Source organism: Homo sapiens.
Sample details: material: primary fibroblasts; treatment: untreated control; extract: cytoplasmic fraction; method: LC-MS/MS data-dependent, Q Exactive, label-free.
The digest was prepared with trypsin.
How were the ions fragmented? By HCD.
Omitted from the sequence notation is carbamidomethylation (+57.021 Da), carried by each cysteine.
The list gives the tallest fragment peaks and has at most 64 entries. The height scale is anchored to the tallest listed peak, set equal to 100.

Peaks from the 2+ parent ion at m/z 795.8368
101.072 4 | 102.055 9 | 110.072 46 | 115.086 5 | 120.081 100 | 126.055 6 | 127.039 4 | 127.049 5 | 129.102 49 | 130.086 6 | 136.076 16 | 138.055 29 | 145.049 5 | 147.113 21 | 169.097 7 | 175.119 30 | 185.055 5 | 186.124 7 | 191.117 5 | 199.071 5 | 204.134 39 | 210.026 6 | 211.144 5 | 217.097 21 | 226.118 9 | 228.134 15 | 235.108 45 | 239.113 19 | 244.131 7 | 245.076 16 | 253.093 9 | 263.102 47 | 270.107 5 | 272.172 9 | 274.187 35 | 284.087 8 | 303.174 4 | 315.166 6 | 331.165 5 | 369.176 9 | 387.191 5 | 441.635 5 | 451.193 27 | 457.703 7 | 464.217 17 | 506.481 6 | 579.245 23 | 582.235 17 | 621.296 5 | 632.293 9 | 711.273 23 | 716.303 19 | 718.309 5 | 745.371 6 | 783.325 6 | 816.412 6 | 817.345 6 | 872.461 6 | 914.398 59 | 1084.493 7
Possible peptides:
1. FDEN[Deamidated]GLPTHDMEGK (confidence 0.90)
Chemical formula: C67H99N17O26S | Calculated mass: 1589.6668 Da | Matched intensity: 66% | Precursor neutral mass: 1589.659 Da | Residues whose order the peaks leave open: F1-D2, E3-N4, G5-L6, M11-E12
Assigned peaks:
- y1, 147.113
- y2, 204.134
- y4, 464.217
- y5, 579.245
- y6, 716.303
- y7, 817.345
- y8, 914.398
- y8++, 457.703
- y10, 1084.493
- b2, 263.102
- y1-H2O, 129.102
- y1-NH3, 130.086
- y2-H2O, 186.124
- y3-H2O, 315.166
- a2, 235.108
- internal-LP, 211.144
- internal-TH, 239.113
- internal-DE, 245.076
- internal-HD, 253.093
- internal-PTHD, 451.193
- internal-PTHDM, 582.235
- internal-PTHDME, 711.273
- imm(E), 102.055
- imm(H), 110.072
- imm(F), 120.081